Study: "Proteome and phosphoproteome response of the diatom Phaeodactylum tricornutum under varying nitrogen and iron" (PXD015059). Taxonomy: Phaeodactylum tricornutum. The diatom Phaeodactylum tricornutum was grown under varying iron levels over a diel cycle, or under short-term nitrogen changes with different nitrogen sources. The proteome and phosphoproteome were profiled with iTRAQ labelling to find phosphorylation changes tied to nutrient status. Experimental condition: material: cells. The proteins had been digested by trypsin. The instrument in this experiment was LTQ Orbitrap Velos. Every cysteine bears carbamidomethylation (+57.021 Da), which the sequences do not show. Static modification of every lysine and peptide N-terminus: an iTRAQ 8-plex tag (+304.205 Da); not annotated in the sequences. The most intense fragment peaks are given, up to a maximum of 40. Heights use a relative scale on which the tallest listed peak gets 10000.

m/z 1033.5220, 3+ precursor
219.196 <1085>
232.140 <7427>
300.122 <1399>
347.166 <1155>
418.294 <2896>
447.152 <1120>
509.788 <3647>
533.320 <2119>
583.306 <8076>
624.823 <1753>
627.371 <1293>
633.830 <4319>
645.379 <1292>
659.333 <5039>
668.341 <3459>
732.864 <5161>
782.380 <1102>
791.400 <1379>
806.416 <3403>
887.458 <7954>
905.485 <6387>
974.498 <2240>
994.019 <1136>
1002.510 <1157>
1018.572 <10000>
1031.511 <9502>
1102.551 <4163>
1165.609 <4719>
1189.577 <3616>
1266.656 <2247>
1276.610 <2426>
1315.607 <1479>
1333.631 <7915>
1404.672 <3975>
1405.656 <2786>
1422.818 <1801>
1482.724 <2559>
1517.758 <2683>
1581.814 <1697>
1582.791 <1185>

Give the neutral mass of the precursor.
The expression (m/z − 1.00728) × 3 evaluates to 3097.544 Da.

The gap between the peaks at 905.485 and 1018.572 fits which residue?
Difference 113.087, in line with leucine or isoleucine (L/I) (residue mass 113.084).

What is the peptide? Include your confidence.
IDTGDVLM(ox)TSEVLAGSSAGSPQTTLDGR (prob. 0.99)

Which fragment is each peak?
1018.572 → b7
1031.511 → y10
887.458 → y8
1333.631 → y14
232.140 → y2
905.485 → b6
1165.609 → b8
1102.551 → y11
1404.672 → y15
1189.577 → y12
806.416 → b5
418.294 → b1
1517.758 → y16
1482.724 → b11
1276.610 → y13
1266.656 → b9
974.498 → y9
533.320 → b2
1581.814 → b12
1315.607 → y14-H2O
347.166 → y3

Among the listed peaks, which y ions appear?
y2, y3, y8, y9, y10, y11, y12, y13, y14, y15 and y16.

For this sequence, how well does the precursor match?
Calculated m/z: 1033.5203; error: +1.6 ppm.

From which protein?
Uncharacterized protein (PHATRDRAFT_44488, B7FUA4), residues 121 to 148.